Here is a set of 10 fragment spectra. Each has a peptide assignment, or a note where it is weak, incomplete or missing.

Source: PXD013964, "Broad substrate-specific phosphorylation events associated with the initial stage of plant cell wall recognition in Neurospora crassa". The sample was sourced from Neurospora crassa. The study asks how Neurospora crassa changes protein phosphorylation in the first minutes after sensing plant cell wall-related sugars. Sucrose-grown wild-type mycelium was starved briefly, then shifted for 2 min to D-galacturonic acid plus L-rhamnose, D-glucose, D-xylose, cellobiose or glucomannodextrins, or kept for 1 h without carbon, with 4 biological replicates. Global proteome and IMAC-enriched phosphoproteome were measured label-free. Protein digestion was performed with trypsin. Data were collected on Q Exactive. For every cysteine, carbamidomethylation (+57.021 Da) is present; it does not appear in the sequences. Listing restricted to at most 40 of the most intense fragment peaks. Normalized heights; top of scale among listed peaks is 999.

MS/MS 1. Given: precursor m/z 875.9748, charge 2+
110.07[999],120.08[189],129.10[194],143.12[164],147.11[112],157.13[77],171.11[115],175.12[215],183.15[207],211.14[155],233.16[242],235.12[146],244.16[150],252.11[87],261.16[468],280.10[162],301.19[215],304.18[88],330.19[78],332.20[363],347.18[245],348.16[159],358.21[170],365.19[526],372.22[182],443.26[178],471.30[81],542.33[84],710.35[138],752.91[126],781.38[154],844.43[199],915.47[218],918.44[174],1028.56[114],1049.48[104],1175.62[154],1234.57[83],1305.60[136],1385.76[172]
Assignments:
| m/z | ion |
|---|---|
| 147.11 | y1+ +K |
| 244.16 | y2+ +P |
| 301.19 | y3+ +G |
| 372.22 | y4+ +A |
| 443.26 | y5+ +A |
| 542.33 | y6+ +V |
| 844.43 | y9+ +GMN |
| 915.47 | y10+ +A |
| 1028.56 | y11+ +L |
| 1175.62 | y12+ +F |
| 1385.76 | y14+ +PI |
| 365.19 | b3+ +INH |
| 129.10 | y1-H2O+ |
| 347.18 | b3-H2O+ |
| 348.16 | b3-NH3+ |
| 143.12 | internal VA-CO |
| 171.11 | internal VA |
| 183.15 | internal PI-CO |
| 211.14 | internal PI |
| 233.16 | internal IF-CO |
| 235.12 | internal HP |
| 252.11 | internal NH |
| 261.16 | internal IF |
| 332.20 | internal FLA |
| 358.21 | internal PIF |
| 471.30 | internal PIFL |
| 110.07 | imm(H) |
| 120.08 | imm(F) |
Likeliest peptide: INHPIFLAGMNVAAGPK as its M+1 isotope - 0.99

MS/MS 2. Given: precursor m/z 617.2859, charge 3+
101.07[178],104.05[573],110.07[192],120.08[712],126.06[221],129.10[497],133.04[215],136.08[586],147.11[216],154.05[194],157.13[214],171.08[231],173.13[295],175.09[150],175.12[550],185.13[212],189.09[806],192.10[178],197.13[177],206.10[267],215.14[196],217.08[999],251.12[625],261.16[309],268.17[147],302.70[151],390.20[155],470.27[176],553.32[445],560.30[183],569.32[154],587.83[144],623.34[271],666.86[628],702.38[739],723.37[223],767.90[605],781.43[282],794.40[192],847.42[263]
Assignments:
| m/z | ion |
|---|---|
| 175.12 | y1+ +R |
| 781.43 | y7+ |
| 553.32 | y10++ +PAR |
| 217.08 | b2+ +SE |
| 587.83 | y11-H3PO4++ |
| 623.34 | y12-H3PO4++ |
| 666.86 | y13-H3PO4++ |
| 702.38 | y14-H3PO4++ |
| 767.90 | y15-H3PO4++ |
| 189.09 | a2+ |
| 157.13 | internal AL-CO |
| 185.13 | internal AL |
| 104.05 | imm(M) |
| 110.07 | imm(H) |
Likeliest peptide: SEMASAS[+79.9663]PARPALSHTR as its M+1 isotope - 0.30

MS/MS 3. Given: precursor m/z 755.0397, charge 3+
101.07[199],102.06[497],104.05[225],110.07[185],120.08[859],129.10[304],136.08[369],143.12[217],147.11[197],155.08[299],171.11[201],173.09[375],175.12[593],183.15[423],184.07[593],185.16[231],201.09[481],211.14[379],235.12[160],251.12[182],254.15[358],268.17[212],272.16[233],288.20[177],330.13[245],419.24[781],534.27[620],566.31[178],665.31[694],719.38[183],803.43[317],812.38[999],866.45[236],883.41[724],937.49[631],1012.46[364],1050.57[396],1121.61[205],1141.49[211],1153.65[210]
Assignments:
| m/z | ion |
|---|---|
| 175.12 | y1+ +R |
| 288.20 | y2+ +L |
| 419.24 | y3+ +M |
| 534.27 | y4+ +D |
| 665.31 | y5+ +M |
| 812.38 | y6+ +F |
| 883.41 | y7+ +A |
| 1012.46 | y8+ +E |
| 173.09 | b2+ +AT |
| 719.38 | b7+ |
| 866.45 | b8+ +F |
| 937.49 | b9+ +A |
| 1050.57 | b10+ +I |
| 1121.61 | b11+ +A |
| 155.08 | b2-H2O+ |
| 201.09 | internal AE |
| 235.12 | internal PH |
| 330.13 | internal AEE |
| 566.31 | internal PHLFA |
| 101.07 | imm(Q) |
| 102.06 | imm(E) |
| 104.05 | imm(M) |
| 110.07 | imm(H) |
| 120.08 | imm(F) |
Likeliest peptide: ATQAPHLFAIAEEAFMDMLR as its M+1 isotope - 0.99

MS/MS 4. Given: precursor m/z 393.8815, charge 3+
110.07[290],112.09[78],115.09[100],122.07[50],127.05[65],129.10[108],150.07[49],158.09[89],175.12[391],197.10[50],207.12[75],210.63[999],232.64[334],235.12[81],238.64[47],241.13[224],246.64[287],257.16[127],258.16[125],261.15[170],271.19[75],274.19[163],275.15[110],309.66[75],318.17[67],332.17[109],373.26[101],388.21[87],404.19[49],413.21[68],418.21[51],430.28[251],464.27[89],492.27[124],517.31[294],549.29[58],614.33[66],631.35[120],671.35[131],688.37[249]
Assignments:
| m/z | ion |
|---|---|
| 175.12 | y1+ +R |
| 274.19 | y2+ +V |
| 373.26 | y3+ +V |
| 430.28 | y4+ +G |
| 517.31 | y5+ +S |
| 631.35 | y6+ +N |
| 688.37 | y7+ +G |
| 413.21 | y8++ +H |
| 258.16 | b2+ +TR |
| 492.27 | b4+ +PH |
| 246.64 | b4++ |
| 549.29 | b5+ +G |
| 275.15 | b5++ |
| 332.17 | b6++ +N |
| 404.19 | b8++ +SG |
| 158.09 | y1-NH3+ |
| 257.16 | y2-NH3+ |
| 614.33 | y6-NH3+ |
| 671.35 | y7-NH3+ |
| 241.13 | b2-NH3+ |
| 464.27 | a4+ |
| 388.21 | precursor-NH3+++ |
| 207.12 | internal PH-CO |
| 235.12 | internal PH |
| 110.07 | imm(H) |
| 112.09 | imm(R-NH3) |
Likeliest peptide: TRPHGNSGVVR - 0.99

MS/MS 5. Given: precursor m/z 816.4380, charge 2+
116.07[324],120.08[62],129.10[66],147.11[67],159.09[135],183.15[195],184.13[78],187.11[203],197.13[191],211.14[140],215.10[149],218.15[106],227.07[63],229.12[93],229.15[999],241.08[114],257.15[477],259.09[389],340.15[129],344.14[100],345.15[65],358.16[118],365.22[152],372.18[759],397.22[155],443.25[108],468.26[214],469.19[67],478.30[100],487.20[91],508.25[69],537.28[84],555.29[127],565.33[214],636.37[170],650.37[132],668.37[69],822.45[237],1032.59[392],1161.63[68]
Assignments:
| m/z | ion |
|---|---|
| 147.11 | y1+ +K |
| 218.15 | y2+ +A |
| 365.22 | y3+ +F |
| 478.30 | y4+ +L |
| 565.33 | y5+ +S |
| 636.37 | y6+ +A |
| 822.45 | y7+ +W |
| 1032.59 | y9+ +PI |
| 1161.63 | y10+ +E |
| 257.15 | b2+ +IE[+14.0157] |
| 372.18 | b3+ +D |
| 129.10 | y1-H2O+ |
| 229.15 | a2+ |
| 183.15 | internal PI-CO |
| 187.11 | internal DV-CO |
| 211.14 | internal PI |
| 215.10 | internal DV |
| 241.08 | internal E[+14.0157]D-H2O |
| 259.09 | internal E[+14.0157]D |
| 340.15 | internal E[+14.0157]DV-H2O |
| 344.14 | internal DVE |
| 345.15 | internal WAS |
| 358.16 | internal E[+14.0157]DV |
| 397.22 | internal PIW |
| 468.26 | internal PIWA |
| 487.20 | internal E[+14.0157]DVE |
| 555.29 | internal PIWAS |
| 668.37 | internal PIWASL |
| 120.08 | imm(F) |
| 159.09 | imm(W) |
Likeliest peptide: IE[+14.0157]DVEPIWASLFAK - 0.85

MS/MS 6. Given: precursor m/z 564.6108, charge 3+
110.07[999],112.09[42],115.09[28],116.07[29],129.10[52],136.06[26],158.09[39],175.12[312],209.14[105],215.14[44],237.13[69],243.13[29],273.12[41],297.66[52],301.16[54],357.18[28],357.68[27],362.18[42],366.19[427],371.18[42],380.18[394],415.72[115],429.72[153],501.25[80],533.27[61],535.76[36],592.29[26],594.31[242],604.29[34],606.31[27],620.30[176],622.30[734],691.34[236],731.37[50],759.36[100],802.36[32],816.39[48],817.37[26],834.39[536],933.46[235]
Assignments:
| m/z | ion |
|---|---|
| 175.12 | y1+ +R |
| 533.27 | y5+ |
| 620.30 | y6+ +S |
| 691.34 | y7+ +A |
| 834.39 | y8+ +E[+14.0157] |
| 933.46 | y9+ +V |
| 535.76 | y10++ +H |
| 604.29 | y11++ +H |
| 301.16 | b3+ +GSR |
| 622.30 | b6+ +PSH |
| 759.36 | b7+ +H |
| 380.18 | b7++ |
| 429.72 | b8++ +V |
| 501.25 | b9++ +E[+14.0157] |
| 158.09 | y1-NH3+ |
| 273.12 | y2-NH3+ |
| 816.39 | y8-H2O+ |
| 817.37 | y8-NH3+ |
| 371.18 | b7-H2O++ |
| 594.31 | a6+ |
| 731.37 | a7+ |
| 209.14 | internal HV-CO |
| 215.14 | internal VE[+14.0157]-CO |
| 237.13 | internal HV |
| 243.13 | internal VE[+14.0157] |
| 110.07 | imm(H) |
| 112.09 | imm(R-NH3) |
Likeliest peptide: GSRPSHHVE[+14.0157]ASGSVDR - 0.90

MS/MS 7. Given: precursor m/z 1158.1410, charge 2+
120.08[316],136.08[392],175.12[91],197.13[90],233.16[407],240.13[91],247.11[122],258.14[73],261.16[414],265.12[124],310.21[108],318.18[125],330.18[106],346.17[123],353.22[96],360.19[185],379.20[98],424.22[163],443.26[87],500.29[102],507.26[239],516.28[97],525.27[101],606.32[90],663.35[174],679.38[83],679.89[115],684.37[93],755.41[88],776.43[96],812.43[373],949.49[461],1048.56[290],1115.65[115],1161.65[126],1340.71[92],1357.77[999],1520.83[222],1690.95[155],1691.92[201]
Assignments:
| m/z | ion |
|---|---|
| 175.12 | y1+ +R |
| 684.37 | y6+ |
| 755.41 | y7+ +A |
| 812.43 | y8+ +G |
| 949.49 | y9+ +H |
| 1048.56 | y10+ +V |
| 1161.65 | y11+ +I |
| 1357.77 | y13+ +PV |
| 679.38 | y13++ |
| 1520.83 | y14+ +Y |
| 1690.95 | y16+ +GL |
| 261.16 | b2+ +FL |
| 424.22 | b3+ +Y |
| 525.27 | b4+ +T |
| 516.28 | y10-NH3++ |
| 507.26 | b4-H2O+ |
| 606.32 | b5-H2O+ |
| 663.35 | b6-H2O+ |
| 776.43 | b7-H2O+ |
| 233.16 | a2+ |
| 197.13 | internal PV |
| 240.13 | internal TVG-H2O |
| 247.11 | internal YT-H2O |
| 258.14 | internal TVG |
| 265.12 | internal YT |
| 310.21 | internal PVI |
| 360.19 | internal YPV |
| 120.08 | imm(F) |
| 136.08 | imm(Y) |
Likeliest peptide: FLYTVGLYPVIVHGAGPQLNR as its M+1 isotope - 0.99

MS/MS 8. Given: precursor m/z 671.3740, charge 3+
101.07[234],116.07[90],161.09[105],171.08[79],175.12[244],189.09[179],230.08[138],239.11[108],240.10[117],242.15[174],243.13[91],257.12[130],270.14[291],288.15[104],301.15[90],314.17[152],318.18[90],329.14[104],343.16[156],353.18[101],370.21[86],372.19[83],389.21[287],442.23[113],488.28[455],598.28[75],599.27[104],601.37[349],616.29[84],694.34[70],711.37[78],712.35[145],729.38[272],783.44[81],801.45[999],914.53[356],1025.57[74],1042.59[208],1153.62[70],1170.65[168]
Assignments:
| m/z | ion |
|---|---|
| 175.12 | y1+ +R |
| 318.18 | y2+ +E[+14.0157] |
| 389.21 | y3+ +A |
| 488.28 | y4+ +V |
| 601.37 | y5+ +I |
| 801.45 | y7+ +EA |
| 914.53 | y8+ +I |
| 1042.59 | y9+ +Q |
| 1170.65 | y10+ +Q |
| 189.09 | b2+ +TS |
| 288.15 | b3+ +V |
| 616.29 | b6+ +VDN |
| 729.38 | b7+ +I |
| 301.15 | y2-NH3+ |
| 372.19 | y3-NH3+ |
| 783.44 | y7-H2O+ |
| 1025.57 | y9-NH3+ |
| 1153.62 | y10-NH3+ |
| 171.08 | b2-H2O+ |
| 270.14 | b3-H2O+ |
| 598.28 | b6-H2O+ |
| 599.27 | b6-NH3+ |
| 711.37 | b7-H2O+ |
| 712.35 | b7-NH3+ |
| 161.09 | a2+ |
| 230.08 | internal DN |
| 242.15 | internal IQ |
| 243.13 | internal IE |
| 257.12 | internal QQ |
| 314.17 | internal VVD |
| 329.14 | internal VDN |
| 343.16 | internal DNI |
| 370.21 | internal IQQ |
| 442.23 | internal VDNI |
| 101.07 | imm(Q) |
Likeliest peptide: TSVVDNIIQQIEAIVAE[+14.0157]R - 0.90

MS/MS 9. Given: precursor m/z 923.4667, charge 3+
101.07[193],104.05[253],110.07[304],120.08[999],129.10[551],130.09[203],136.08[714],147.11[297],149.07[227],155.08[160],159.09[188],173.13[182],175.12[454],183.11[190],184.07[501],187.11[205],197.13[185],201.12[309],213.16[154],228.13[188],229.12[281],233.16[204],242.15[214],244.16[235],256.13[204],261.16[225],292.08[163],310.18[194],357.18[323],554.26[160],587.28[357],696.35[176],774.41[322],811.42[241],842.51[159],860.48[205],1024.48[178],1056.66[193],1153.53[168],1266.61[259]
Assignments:
| m/z | ion |
|---|---|
| 147.11 | y1+ +K |
| 860.48 | y8+ |
| 242.15 | b3+ +GAL |
| 357.18 | b4+ +D |
| 129.10 | y1-H2O+ |
| 130.09 | y1-NH3+ |
| 101.07 | a2+ |
| 120.08 | imm(F) |
Likeliest peptide: GALDVEDTVTADGSLSDFIANKLDATK as its M+2 isotope - 0.60

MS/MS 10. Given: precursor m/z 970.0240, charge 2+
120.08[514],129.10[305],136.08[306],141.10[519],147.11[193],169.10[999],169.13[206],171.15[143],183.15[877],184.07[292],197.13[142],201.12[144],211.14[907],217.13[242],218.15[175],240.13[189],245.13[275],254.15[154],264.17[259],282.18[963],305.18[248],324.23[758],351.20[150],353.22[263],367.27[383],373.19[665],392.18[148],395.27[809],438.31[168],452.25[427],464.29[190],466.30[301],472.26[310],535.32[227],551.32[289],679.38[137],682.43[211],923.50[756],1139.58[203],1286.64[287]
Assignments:
| m/z | ion |
|---|---|
| 147.11 | y1+ +K |
| 218.15 | y2+ +A |
| 305.18 | y3+ +S |
| 452.25 | y4+ +F |
| 551.32 | y5+ +V |
| 679.38 | y6+ +Q |
| 923.50 | y8+ +PF |
| 1139.58 | y10+ +SE |
| 1286.64 | y11+ +F |
| 169.10 | b2+ +AP |
| 282.18 | b3+ +I |
| 395.27 | b4+ +L |
| 466.30 | b5+ +A |
| 129.10 | y1-H2O+ |
| 201.12 | y2-NH3+ |
| 264.17 | b3-H2O+ |
| 535.32 | b6-H2O+ |
| 141.10 | a2+ |
| 367.27 | a4+ |
| 438.31 | a5+ |
| 183.15 | internal PI-CO |
| 211.14 | internal PI |
| 217.13 | internal PF-CO |
| 245.13 | internal PF |
| 324.23 | internal PIL |
| 373.19 | internal PFQ |
| 472.26 | internal PFQV |
| 120.08 | imm(F) |
Likeliest peptide: APILASVFSEPFQVFSAK as its M+1 isotope - 0.99